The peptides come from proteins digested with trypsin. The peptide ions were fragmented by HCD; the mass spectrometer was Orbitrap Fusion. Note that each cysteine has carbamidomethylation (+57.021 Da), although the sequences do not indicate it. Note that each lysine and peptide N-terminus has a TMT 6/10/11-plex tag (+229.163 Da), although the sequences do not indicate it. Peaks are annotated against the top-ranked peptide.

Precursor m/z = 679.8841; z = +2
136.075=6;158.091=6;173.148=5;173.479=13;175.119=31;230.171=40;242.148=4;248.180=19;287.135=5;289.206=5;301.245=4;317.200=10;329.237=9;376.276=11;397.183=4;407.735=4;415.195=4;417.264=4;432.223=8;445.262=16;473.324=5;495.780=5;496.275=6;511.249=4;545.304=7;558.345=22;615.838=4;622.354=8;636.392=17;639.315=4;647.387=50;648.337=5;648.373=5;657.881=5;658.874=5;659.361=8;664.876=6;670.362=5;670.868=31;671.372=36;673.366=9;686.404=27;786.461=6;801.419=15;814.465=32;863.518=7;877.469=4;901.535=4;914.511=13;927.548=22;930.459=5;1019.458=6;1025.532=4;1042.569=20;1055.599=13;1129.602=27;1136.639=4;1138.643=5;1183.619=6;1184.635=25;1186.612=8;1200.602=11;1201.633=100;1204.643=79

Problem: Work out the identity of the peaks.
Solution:
| m/z | ion |
|---|---|
| 175.119 | y1 +R |
| 432.223 | y3 +QE |
| 545.304 | y4 +L |
| 673.366 | y5 +Q |
| 801.419 | y6 +Q |
| 914.511 | y7 +L |
| 1042.569 | y8 +Q |
| 317.200 | b1 +S |
| 445.262 | b2 +Q |
| 558.345 | b3 +L |
| 686.404 | b4 +Q |
| 814.465 | b5 +Q |
| 927.548 | b6 +L |
| 1055.599 | b7 +Q |
| 1184.635 | b8 +E |
| 158.091 | y1-NH3 |
| 287.135 | y2-NH3 |
| 415.195 | y3-NH3 |
| 1025.532 | y8-NH3 |
| 289.206 | a1 |
| 417.264 | a2 |
| 670.868 | prec-H2O++ |
| 671.372 | prec-NH3++ |
| 242.148 | int(QL) |
| 230.171 | whole tag |

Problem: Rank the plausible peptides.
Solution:
1. SQLQQLQER 0.99

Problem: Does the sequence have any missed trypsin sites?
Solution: Missed sites: 0.

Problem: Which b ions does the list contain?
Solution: b1, b2, b3, b4, b5, b6, b7 and b8.